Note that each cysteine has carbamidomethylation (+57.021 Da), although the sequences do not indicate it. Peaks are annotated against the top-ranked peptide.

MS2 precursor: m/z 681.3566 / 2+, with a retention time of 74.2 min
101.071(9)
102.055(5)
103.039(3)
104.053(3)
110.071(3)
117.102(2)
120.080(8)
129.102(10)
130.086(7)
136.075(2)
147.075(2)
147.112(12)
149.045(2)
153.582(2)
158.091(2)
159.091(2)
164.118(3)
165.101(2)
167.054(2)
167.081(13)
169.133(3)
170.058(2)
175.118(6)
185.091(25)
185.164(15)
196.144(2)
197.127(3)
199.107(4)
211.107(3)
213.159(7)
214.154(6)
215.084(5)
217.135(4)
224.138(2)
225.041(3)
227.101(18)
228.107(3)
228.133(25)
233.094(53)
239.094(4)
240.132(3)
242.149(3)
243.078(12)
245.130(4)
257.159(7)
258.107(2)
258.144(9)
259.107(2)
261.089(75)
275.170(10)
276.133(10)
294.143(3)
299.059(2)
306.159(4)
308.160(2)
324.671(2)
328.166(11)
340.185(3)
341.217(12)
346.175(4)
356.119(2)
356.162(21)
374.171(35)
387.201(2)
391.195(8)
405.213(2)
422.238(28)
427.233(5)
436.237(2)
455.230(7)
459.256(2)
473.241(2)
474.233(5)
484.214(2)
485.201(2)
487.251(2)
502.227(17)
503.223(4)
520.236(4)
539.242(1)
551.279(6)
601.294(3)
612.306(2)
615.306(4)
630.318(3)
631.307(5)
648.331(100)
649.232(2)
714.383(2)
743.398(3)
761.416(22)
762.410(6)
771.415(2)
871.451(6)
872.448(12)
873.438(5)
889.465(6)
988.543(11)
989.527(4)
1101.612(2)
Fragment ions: y1 +K at 147.11 | y2 +Q at 275.17 | y3 +F at 422.24 | y4 +E at 551.28 | y5 +P at 648.33 | y5++ at 324.67 | y6 +I at 761.42 | y7 +Q at 889.47 | y8 +V at 988.54 | b2 +EM at 261.09 | b3 +I at 374.17 | b4 +V at 473.24 | b5 +Q at 601.29 | b6 +I at 714.38 | y1-H2O at 129.10 | y1-NH3 at 130.09 | y2-H2O at 257.16 | y2-NH3 at 258.14 | y3-NH3 at 405.21 | y5-H2O at 630.32 | y5-NH3 at 631.31 | y6-H2O at 743.40 | y7-NH3 at 872.45 | y7-H2O++ at 436.24 | b2-H2O at 243.08 | b3-H2O at 356.16 | b4-H2O at 455.23 | a1 at 102.06 | a2 at 233.09 | a3 at 346.18 | internal IV-CO at 185.16 | internal PE-CO at 199.11 | internal IV at 213.16 | internal QI-CO at 214.15 | internal MI-CO at 217.14 | internal PE at 227.10 | internal VQ at 228.13 | internal QI at 242.15 | internal MI at 245.13 | internal FQ at 276.13 | internal IPE at 340.19 | internal IVQ at 341.22 | internal IPEF at 487.25 | internal PEFQ at 502.23 | immonium Q at 101.07 | immonium M at 104.05 | immonium F at 120.08
Proposed sequence: EMIVQIPEFQK
Match confidence: 0.99
Mods: none
Precursor mass error: -5.4 ppm
Share of listed intensity explained: 76%
Backbone bonds with an ion: 9 of 10
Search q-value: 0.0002
Organism: Nitrospira moscoviensis
Neutral mass: 1360.699 Da
Order not shown by the fragments: E1-M2

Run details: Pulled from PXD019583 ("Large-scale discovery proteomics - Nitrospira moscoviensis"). This one is from Nitrospira moscoviensis. Sample details: run type: fraction series; strain: M-1; genome: NZ_CP011801.1; material: cells; medium: NOB mineral salts medium with nitrite; setting: membrane bioreactor, steady state; extract: soluble protein fraction, high pH reversed-phase fractionated; fraction: high pH fraction 5. Protease for the digest: trypsin. These spectra were measured on Q Exactive.